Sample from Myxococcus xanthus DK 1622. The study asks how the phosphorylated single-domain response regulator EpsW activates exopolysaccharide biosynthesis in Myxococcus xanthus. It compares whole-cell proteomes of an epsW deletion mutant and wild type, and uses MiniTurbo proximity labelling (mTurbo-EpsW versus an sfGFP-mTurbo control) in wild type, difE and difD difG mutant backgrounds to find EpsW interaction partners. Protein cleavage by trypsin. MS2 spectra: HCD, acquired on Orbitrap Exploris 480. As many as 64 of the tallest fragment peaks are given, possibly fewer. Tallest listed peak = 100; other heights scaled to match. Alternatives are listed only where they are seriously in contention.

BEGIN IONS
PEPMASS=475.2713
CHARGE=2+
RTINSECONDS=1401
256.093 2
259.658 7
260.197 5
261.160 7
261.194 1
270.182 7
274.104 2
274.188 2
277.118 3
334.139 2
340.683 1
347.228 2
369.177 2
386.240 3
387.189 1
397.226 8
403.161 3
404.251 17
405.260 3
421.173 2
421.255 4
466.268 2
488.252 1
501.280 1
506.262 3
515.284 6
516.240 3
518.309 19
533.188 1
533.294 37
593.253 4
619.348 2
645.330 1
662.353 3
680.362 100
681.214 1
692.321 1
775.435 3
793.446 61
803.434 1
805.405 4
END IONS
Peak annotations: 256.093 -> EGS-H2O internal; 260.197 -> y2; 261.160 -> IF internal; 270.182 -> b3; 274.104 -> EGS internal; 277.118 -> FE internal; 334.139 -> FEG internal; 340.683 -> y6++; 347.228 -> y3; 386.240 -> y4-H2O; 387.189 -> EGSL internal; 397.226 -> y7++; 404.251 -> y4; 421.173 -> FEGS internal; 466.268 -> prec-H2O++; 515.284 -> y5-H2O; 533.294 -> y5; 662.353 -> y6-H2O; 680.362 -> y6; 775.435 -> y7-H2O; 793.446 -> y7; 803.434 -> b8
Suggested sequence: GVIFEGSLK - firm, 99%
Modifications: none; Monoisotopic mass: 948.5280 Da; Precursor mass error: +0.0 ppm; Intensity explained: 81%; Bonds covered: 7 of 8; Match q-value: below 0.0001; From protein: Cell shape determination protein CcmA (MXAN_7475, Q1CVJ5); Organism: Myxococcus xanthus; Residues the ladder does not order: G1-V2
Probable second peptide in the scan: LVKDYGEVPFVR, 3+, precursor 474.60. Ions: 274.188 -> y2; 421.255 -> y3; 518.309 -> y4; 619.348 -> b5; 805.405 -> b7